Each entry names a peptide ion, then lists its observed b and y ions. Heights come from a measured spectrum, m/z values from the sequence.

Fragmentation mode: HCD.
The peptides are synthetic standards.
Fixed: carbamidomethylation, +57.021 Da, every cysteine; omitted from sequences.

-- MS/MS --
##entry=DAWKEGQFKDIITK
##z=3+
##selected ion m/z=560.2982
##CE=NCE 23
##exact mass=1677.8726
# Ion m/z  I(rel)  Ion
147.11  47  y1
187.07  25  b2
248.16  28  y2
373.15  20  b3
408.19  7  b7++
432.76  10  y7++
474.33  16  y4
525.30  42  y9++
545.77  7  b9++
589.36  22  y5
589.82  55  y10++
603.28  33  b10++
630.29  15  b5
653.87  100  y11++
659.82  19  b11++
716.37  27  b12++
746.91  91  y12++
766.89  33  b13++
864.52  10  y7

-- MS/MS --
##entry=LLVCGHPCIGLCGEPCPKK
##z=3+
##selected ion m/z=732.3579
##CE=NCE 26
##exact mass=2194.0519
# Ion m/z  I(rel)  Ion
147.11  5  y1
227.18  34  b2
326.24  5  b3
488.22  14  y8++
544.77  4  y9++
573.28  4  y10++
629.34  20  y5
758.36  25  y13++
815.41  16  y7
855.40  11  y15++
935.41  47  y16++
975.44  22  y8
984.95  100  y17++
1041.49  10  y18++
1107.54  5  b10
1220.63  11  b11

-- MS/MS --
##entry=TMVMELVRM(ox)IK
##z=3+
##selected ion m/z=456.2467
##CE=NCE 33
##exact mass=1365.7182
# Ion m/z  I(rel)  Ion
147.11  30  y1
204.12  9  y3++
233.10  54  b2
260.20  8  y2
331.70  2  y5++
332.16  3  b3
388.25  13  y6++
407.23  5  y3
452.77  22  y7++
463.20  2  b4
518.29  92  y8++
563.33  19  y4
567.82  100  y9++
633.34  11  y10++
662.40  22  y5
775.49  33  y6
904.53  56  y7
1035.57  30  y8

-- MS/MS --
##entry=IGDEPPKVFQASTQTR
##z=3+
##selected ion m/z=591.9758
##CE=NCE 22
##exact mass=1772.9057
# Ion m/z  I(rel)  Ion
171.11  6  b2
175.12  1  y1
253.14  1  y4++
276.17  1  y2
286.14  5  b3
296.66  1  y5++
332.17  1  y6++
396.20  1  y7++
404.23  1  y3
415.18  12  b4
418.73  1  b8++
469.74  1  y8++
492.26  1  b9++
505.27  2  y4
512.24  1  b5
519.27  1  y9++
556.29  4  b10++
583.32  2  y10++
591.81  9  b11++
592.30  100  y5
609.29  1  b6
631.85  3  y11++
635.33  1  b12++
663.34  9  y6
680.37  43  y12++
685.85  1  b13++
737.38  1  b7
744.89  6  y13++
791.40  2  y7
800.40  1  b15++
802.41  12  y14++
830.92  25  y15++
836.45  1  b8
938.47  1  y8
983.52  1  b9
1037.54  1  y9
1111.58  1  b10
1182.62  1  b11

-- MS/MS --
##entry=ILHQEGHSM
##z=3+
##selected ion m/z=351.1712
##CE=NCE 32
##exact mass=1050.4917
# Ion m/z  I(rel)  Ion
150.06  73  y1
237.09  78  y2
364.23  16  b3
374.15  22  y3
413.17  100  y7++
431.17  28  y4
469.71  16  y8++
560.21  25  y5
688.27  25  y6
825.33  9  y7

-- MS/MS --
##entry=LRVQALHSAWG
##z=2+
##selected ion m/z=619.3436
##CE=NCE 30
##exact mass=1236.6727
# Ion m/z  I(rel)  Ion
262.12  34  y2
270.19  5  b2
333.16  4  y3
341.22  3  b6++
409.75  65  b7++
420.19  4  y4
453.27  100  b8++
488.79  92  b9++
497.32  6  b4
557.25  14  y5
581.83  28  b10++
681.44  55  b6
741.37  3  y7
818.50  31  b7
905.53  8  b8
976.57  26  b9

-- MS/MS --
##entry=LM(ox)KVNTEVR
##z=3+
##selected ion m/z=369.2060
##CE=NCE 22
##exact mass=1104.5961
# Ion m/z  I(rel)  Ion
137.60  1  y2++
175.12  6  y1
195.11  1  b3++
202.12  1  y3++
244.65  1  b4++
252.64  6  y4++
261.13  4  b2
274.19  32  y2
301.67  2  b5++
309.66  1  y5++
352.19  3  b6++
359.20  1  y6++
389.22  1  b3
403.23  19  y3
416.72  2  b7++
423.25  36  y7++
466.25  1  b8++
496.76  100  y8++
504.28  13  y4
602.33  1  b5
618.32  9  y5
703.38  1  b6
717.39  9  y6
832.42  1  b7
845.48  1  y7

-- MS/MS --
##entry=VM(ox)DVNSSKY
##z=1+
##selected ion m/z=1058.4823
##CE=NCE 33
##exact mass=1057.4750
# Ion m/z  I(rel)  Ion
247.11  29  b2
310.18  23  y2
362.14  100  b3
397.21  25  y3
461.21  38  b4
484.24  32  y4
598.28  67  y5
697.35  34  y6
812.38  25  y7

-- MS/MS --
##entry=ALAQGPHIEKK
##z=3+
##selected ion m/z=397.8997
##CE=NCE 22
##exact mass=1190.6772
# Ion m/z  I(rel)  Ion
147.11  2  y1
185.13  11  b2
256.17  1  b3
275.21  3  y2
327.70  1  y5++
376.23  1  y6++
384.22  1  b4
404.25  1  y3
404.74  5  y7++
459.25  1  b9++
468.77  5  y8++
504.29  100  y9++
517.33  1  y4
560.83  12  y10++
654.39  1  y5
751.45  1  y6
808.47  3  y7
936.53  1  y8

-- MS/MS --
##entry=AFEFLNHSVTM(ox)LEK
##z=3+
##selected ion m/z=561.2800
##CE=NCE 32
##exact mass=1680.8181
# Ion m/z  I(rel)  Ion
147.11  59  y1
219.11  97  b2
276.16  23  y2
348.16  18  b3
389.24  18  y3
480.74  23  y8++
536.27  9  y4
537.77  33  y9++
594.31  31  y10++
637.32  28  y5
667.84  88  y11++
732.36  100  y12++
736.39  17  y6
805.90  15  y13++
823.42  45  y7
946.44  3  b8
960.48  21  y8
1074.52  17  y9
1187.61  4  y10

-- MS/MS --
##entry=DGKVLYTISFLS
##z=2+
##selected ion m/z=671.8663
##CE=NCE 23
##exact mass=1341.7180
# Ion m/z  I(rel)  Ion
106.05  2  y1
219.13  100  y2
301.15  8  b3
366.20  14  y3
389.21  2  b7++
400.22  18  b4
445.75  13  b8++
453.23  25  y4
489.27  32  b9++
513.30  56  b5
562.80  14  b10++
566.32  10  y5
614.35  2  y11++
619.34  16  b11++
667.37  19  y6
676.37  60  b6
777.41  28  b7
830.43  15  y7
890.50  47  b8
943.51  4  y8
977.53  48  b9
1124.60  98  b10
1237.68  3  b11